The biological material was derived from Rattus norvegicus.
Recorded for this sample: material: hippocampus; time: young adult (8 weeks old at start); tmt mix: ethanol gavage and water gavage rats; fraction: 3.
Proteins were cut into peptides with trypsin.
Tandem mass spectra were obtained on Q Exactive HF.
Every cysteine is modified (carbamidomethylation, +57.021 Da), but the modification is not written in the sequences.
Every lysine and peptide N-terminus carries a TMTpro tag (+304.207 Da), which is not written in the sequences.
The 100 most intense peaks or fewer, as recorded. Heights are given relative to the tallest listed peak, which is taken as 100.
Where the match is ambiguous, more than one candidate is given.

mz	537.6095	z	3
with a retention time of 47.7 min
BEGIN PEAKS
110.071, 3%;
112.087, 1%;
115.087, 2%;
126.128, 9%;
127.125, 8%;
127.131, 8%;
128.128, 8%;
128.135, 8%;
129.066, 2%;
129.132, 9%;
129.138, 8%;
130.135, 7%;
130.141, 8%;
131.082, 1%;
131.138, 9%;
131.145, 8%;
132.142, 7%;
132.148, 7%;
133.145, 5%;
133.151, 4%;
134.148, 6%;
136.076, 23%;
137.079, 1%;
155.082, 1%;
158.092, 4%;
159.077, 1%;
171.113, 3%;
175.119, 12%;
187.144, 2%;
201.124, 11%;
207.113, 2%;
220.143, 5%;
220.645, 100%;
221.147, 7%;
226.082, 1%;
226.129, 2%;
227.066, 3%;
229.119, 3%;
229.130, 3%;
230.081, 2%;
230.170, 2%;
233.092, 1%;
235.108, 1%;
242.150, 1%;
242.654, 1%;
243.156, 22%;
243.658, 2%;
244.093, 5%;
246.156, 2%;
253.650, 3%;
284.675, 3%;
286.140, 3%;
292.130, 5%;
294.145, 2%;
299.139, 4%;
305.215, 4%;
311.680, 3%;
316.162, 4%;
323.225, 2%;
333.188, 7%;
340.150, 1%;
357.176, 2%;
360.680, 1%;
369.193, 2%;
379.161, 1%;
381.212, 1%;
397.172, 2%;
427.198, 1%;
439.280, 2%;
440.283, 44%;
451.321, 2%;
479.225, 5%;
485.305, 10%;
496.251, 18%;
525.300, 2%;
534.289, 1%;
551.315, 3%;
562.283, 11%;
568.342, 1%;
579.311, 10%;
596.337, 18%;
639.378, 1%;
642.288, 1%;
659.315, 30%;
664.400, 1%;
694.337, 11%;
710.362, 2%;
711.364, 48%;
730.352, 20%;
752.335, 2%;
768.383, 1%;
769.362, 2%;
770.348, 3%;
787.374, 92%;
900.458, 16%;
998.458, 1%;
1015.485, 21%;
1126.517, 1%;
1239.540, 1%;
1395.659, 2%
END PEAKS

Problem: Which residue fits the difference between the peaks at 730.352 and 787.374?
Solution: It works out to 57.022, which fits glycine (G) (residue mass 57.021).

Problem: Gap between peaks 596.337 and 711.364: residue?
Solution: The observed gap, 115.027, agrees with the residue mass of aspartate (D), 115.027.

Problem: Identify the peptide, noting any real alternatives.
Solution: {"YQDLGAYYSAR": "confident"}

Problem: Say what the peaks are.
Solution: 112.09: imm(R-NH3); 126.13: tag reporter; 127.13: tag reporter; 127.13: tag reporter; 128.13: tag reporter; 128.14: tag reporter; 129.07: internal-GA; 129.13: tag reporter; 129.14: tag reporter; 130.14: tag reporter; 130.14: tag reporter; 131.08: internal-SA-CO; 131.14: tag reporter; 131.15: tag reporter; 132.14: tag reporter; 132.15: tag reporter; 133.15: tag reporter; 133.15: tag reporter; 134.15: tag reporter; 136.08: imm(Y); 137.08: imm(Y) isotope; 158.09: y1-NH3; 159.08: internal-SA; 171.11: internal-LG; 175.12: y1; 201.12: internal-DL-CO; 207.11: internal-AY-CO; 229.12: internal-DL; 229.13: y2-NH3; 235.11: internal-AY; 242.15: internal-LGA; 244.09: internal-QD; 246.16: y2; 286.14: internal-DLG; 292.13: internal-GAY; 305.22: intact tag; 316.16: y3-NH3; 333.19: y3; 357.18: internal-QDL; 440.28: a1; 479.23: y4-NH3; 496.25: y4; 568.34: a2; 579.31: b2-NH3; 596.34: b2; 642.29: y5-NH3; 659.32: y5; 694.34: b3-NH3; 711.36: b3; 730.35: y6; 769.36: y7-H2O; 770.35: y7-NH3; 787.37: y7; 900.46: y8; 998.46: y9-NH3; 1015.49: y9; 1126.52: y10-NH3

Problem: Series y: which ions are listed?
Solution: y1, y2, y3, y4, y5, y6, y7, y8 and y9.

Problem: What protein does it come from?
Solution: NADH dehydrogenase [ubiquinone] 1 beta subcomplex subunit 10 (Ndufb10, A6HCX0), residues 143 to 153.

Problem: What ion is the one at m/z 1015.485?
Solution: At m/z 1015.485 the ion is y9, which denotes the last 9 residues (DLGAYYSAR), charge 1+.